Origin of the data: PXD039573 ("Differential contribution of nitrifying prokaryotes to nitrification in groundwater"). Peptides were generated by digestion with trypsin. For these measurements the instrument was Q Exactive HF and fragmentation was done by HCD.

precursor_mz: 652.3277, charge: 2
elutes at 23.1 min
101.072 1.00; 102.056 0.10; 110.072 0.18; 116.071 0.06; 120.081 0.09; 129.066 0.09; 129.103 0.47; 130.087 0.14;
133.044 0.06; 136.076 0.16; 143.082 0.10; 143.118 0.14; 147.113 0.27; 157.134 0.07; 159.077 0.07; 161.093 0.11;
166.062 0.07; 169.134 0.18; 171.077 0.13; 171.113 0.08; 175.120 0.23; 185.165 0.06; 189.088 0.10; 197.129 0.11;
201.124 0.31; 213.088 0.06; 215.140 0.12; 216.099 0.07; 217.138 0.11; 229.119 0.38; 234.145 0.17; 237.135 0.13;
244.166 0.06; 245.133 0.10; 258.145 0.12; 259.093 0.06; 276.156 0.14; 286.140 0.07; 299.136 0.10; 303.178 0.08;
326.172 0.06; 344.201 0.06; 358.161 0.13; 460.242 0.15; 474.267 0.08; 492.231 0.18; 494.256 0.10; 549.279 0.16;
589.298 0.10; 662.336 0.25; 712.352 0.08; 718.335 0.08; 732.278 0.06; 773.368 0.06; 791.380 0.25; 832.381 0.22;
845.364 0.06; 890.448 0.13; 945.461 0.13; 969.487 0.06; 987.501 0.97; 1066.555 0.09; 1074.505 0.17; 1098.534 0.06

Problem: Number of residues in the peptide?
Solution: Its length is 12 residues.

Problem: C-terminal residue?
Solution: Lysine, written K.

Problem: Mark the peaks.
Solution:
101.072	imm(Q)
987.501	y(9)
129.103	y(1)-H2O
147.113	y(1)
662.336	y(6)
791.380	y(7)
492.231	y(4)
549.279	y(10)-H2O^2
130.087	y(1)-NH3
276.156	y(2)
171.077	b(2)-H2O
890.448	y(8)
258.145	y(2)-H2O
161.093	a(2)
299.136	b(3)-H2O
494.256	y(9)^2
102.056	imm(E)
189.088	b(2)
286.140	internal-VEG
326.172	internal-PVE
773.368	y(7)-H2O
969.487	y(9)-H2O
1098.534	y(10)-NH3

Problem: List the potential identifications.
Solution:
1. TSQPVEGLTDEK (0.99)

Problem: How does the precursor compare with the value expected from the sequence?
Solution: The error is +8.1 ppm relative to the theoretical m/z of 652.3224.

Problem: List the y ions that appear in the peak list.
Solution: y1, y2, y4, y6, y7, y8 and y9.

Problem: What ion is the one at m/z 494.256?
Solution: At m/z 494.256 the ion is y(9)^2, which denotes the last 9 residues (PVEGLTDEK), charge 2+.